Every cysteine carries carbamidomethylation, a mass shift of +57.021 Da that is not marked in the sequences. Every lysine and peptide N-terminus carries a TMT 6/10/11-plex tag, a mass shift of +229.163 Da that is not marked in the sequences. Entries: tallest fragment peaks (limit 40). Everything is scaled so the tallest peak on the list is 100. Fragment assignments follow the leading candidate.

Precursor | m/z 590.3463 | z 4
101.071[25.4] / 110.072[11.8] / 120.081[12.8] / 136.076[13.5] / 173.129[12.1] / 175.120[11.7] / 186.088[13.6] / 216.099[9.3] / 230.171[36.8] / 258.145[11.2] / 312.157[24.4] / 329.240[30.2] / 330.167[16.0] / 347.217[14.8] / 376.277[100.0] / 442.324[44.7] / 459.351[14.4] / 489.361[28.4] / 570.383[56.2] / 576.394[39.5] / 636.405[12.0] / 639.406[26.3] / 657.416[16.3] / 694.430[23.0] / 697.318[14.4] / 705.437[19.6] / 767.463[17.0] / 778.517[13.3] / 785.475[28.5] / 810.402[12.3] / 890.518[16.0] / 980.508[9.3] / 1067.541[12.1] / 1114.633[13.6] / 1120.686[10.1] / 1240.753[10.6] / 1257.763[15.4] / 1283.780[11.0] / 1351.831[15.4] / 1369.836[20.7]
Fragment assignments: 376.28 y1; 570.38 b3; 442.32 b2; 576.39 y3; 230.17 whole tag; 329.24 b1; 785.48 b5; 489.36 y2; 639.41 b4-H2O; 101.07 imm. Q; 312.16 int LDT-H2O; 705.44 y4; 767.46 b5-H2O; 657.42 b4; 330.17 int LDT; 890.52 y6; 186.09 int QG; 1114.63 b8; 216.10 int QS
Peptide call: VLQSQLDTLLQGQESIK (99%)
Molecular formula: C98[13C]8H182N24[15N]2O33 | Cleavages seen: 11 of 16 | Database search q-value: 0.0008 | Source protein: Tripartite motif-containing protein 2 (TRIM2, Q9C040) | Taxon: Homo sapiens | Order not shown by the fragments: L6-T8, L9-Q11, G12-Q13

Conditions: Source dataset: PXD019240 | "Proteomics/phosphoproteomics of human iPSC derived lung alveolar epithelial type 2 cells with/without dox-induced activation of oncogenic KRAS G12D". The sample originates from Homo sapiens. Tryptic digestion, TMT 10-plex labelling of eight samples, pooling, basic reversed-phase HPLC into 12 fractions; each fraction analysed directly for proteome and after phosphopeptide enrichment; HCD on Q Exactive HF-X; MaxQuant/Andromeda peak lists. Experimental condition: strain: iPSC line with NKX2-1 GFP and SFTPC tdTomato reporters; material: iPSC-derived alveolar epithelial type 2 cells; genotype: doxycycline-inducible KRAS G12D in AAVS1; extract: whole proteome; tmt mix: doxycycline vs vehicle. Proteolytic enzyme: trypsin. The experiment used Q Exactive HF-X as its mass spectrometer. Fragment peaks have been charge-reduced to 1+ wherever their charge could be determined.